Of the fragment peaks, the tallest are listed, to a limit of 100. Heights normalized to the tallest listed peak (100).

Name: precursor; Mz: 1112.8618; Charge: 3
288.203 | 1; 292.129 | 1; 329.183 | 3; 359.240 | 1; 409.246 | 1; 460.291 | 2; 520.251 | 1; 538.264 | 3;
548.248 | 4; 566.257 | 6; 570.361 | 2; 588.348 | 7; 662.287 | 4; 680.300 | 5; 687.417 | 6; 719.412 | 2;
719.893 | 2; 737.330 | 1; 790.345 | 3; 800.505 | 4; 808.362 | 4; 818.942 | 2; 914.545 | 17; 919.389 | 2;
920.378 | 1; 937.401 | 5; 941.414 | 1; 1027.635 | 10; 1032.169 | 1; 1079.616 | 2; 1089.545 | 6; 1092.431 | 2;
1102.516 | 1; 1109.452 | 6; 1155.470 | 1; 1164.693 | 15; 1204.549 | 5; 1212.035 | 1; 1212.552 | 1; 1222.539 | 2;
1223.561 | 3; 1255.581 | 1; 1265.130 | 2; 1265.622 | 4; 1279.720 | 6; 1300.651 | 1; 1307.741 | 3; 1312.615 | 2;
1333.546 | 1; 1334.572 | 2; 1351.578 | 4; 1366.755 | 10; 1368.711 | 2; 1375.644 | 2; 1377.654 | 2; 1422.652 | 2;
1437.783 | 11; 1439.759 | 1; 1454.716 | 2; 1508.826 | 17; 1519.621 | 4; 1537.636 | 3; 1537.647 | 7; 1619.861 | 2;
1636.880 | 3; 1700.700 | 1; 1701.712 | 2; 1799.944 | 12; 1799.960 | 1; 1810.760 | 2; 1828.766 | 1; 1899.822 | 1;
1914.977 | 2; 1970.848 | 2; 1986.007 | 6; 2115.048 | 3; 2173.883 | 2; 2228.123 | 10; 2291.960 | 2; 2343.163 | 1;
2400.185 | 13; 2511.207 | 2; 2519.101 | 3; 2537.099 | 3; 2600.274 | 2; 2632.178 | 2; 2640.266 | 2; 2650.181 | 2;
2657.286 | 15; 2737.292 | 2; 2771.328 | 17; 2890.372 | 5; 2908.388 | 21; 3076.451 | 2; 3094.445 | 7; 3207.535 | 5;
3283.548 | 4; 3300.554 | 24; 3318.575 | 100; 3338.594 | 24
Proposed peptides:
1) ELGEHNGAEGDLEADYQAASDHLNLVQTALR, 99%
Error: -0.6 ppm | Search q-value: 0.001 | Observed mass: 3335.564 Da | Residues the ladder does not order: G3-E4, L30-R31
Assigned peaks: y_2+ = 288.203; internal YQ = 292.129; internal VQT = 329.183; y_3+ = 359.240; y_4+ = 460.291; a_5+ = 538.264; b_5-H2O+ = 548.248; b_5+ = 566.257; y_5+ = 588.348; b_6-H2O+ = 662.287; b_6+ = 680.300; y_6+ = 687.417; b_7+ = 737.330; b_8-H2O+ = 790.345; y_7+ = 800.505; b_8+ = 808.362; y_15++ = 818.942; y_8+ = 914.545; b_9-H2O+ = 919.389; b_9-NH3+ = 920.378; b_9+ = 937.401; b_18-H2O++ = 941.414; y_9+ = 1027.635; b_11-NH3+ = 1092.431; b_11+ = 1109.452; b_22++ = 1155.470; y_10+ = 1164.693; b_23++ = 1212.035; b_12+ = 1222.539; y_23++ = 1265.130; y_23++ iso1 = 1265.622; y_11+ = 1279.720; y_24++ = 1300.651; b_13-H2O+ = 1333.546; b_13-NH3+ = 1334.572; b_13+ = 1351.578; y_12+ = 1366.755; y_26-NH3++ = 1377.654; y_13+ = 1437.783; y_27++ = 1454.716; y_14+ = 1508.826; b_15-H2O+ = 1519.621; b_15+ = 1537.636; y_15-NH3+ = 1619.861; y_15+ = 1636.880; b_16+ = 1700.700; b_16+ iso1 = 1701.712; y_16+ = 1799.944; b_17-H2O+ = 1810.760; b_17+ = 1828.766; b_18+ = 1899.822; y_17+ = 1914.977; b_19+ = 1970.848; y_18+ = 1986.007; y_19+ = 2115.048; y_20+ = 2228.123; b_22-H2O+ = 2291.960; y_21+ = 2343.163; y_22+ = 2400.185; y_23-H2O+ = 2511.207; b_24-H2O+ = 2519.101; b_24+ = 2537.099; y_24+ = 2600.274; b_25-H2O+ = 2632.178; y_25-NH3+ = 2640.266; b_25+ = 2650.181; y_25+ = 2657.286; y_26+ = 2771.328; y_27-H2O+ = 2890.372; y_27+ = 2908.388; y_29-H2O+ = 3076.451; y_29+ = 3094.445; y_30+ = 3207.535

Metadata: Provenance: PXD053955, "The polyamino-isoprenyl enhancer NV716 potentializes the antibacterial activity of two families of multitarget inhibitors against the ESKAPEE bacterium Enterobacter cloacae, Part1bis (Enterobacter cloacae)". organism=Enterobacter cloacae. Sample conditions: strain: ATCC 23355; material: cell lysate; extract: streptavidin enrichment of click-labelled proteins. Enzyme: trypsin. Acquisition instrument: Q Exactive Plus. Charge deconvolution was applied to those fragments whose charge was readable.